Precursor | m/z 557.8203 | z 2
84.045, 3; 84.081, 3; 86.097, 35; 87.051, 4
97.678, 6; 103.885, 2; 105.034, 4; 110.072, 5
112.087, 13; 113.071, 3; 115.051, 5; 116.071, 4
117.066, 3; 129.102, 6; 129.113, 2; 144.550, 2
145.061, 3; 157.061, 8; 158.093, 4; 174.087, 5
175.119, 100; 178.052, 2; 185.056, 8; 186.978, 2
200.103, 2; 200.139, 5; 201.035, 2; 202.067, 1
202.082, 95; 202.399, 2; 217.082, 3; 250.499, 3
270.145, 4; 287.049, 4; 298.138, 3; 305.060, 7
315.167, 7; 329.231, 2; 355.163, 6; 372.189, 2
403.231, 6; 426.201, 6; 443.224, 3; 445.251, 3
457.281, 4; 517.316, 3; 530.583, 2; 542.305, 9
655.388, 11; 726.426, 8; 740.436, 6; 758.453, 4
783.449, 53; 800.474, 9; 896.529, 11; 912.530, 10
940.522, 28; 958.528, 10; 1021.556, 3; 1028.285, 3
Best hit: SNIGAIRVER (0.99)
Modifications: none
Elemental formula: C46H83N17O15
Error: +0.5 ppm
Bond coverage: 6 of 9
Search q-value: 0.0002
Taxon: Leishmania tarentolae
Residues the ladder does not order: S1-N2, I6-R7, V8-E9
Interpreted peaks: E-H2O immonium (84.045) | L/I immonium (86.097) | R-NH3 immonium (112.087) | R immonium (129.113) | y1-NH3 (158.093) | a2 (174.087) | y1 (175.119) | b2-NH3 (185.056) | b2 (202.082) | b3-NH3 (298.138) | b3 (315.167) | b4-NH3 (355.163) | b4 (372.189) | y3 (403.231) | b5-NH3 (426.201) | b5 (443.224) | y8^2+ (457.281) | y4-NH3 (542.305) | y5-NH3 (655.388) | y6-NH3 (726.426) | y7-NH3 (783.449) | y7 (800.474) | y8-NH3 (896.529) | a9 (912.530) | b9 (940.522)

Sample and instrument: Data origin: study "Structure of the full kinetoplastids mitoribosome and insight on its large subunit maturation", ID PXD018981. Species listed for the study: Leishmania tarentolae and Trypanosoma cruzi cruzi. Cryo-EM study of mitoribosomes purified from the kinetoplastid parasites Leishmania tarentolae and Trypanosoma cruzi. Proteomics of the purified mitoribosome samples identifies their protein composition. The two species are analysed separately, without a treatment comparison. Digestion enzyme: trypsin. Fragmentation was carried out by HCD, with Q Exactive as the instrument.